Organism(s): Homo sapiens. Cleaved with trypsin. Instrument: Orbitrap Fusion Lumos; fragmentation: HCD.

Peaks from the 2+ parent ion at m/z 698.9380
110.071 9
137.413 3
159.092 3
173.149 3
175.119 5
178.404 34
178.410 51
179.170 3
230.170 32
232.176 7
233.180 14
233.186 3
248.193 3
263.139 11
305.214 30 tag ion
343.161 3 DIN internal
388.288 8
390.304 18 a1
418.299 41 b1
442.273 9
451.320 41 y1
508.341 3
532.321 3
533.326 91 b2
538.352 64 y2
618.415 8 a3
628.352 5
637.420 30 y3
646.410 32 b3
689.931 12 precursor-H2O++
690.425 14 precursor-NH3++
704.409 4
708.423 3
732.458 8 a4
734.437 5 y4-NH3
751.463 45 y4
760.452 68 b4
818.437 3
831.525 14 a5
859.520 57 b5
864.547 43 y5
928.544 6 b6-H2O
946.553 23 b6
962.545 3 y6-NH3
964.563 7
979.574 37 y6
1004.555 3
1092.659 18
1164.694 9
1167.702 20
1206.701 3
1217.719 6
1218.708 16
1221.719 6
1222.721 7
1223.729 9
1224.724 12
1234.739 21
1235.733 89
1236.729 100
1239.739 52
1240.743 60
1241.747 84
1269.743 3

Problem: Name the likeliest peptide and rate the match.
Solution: (tmtpro)-LDINVSK(tmtpro) - 0.99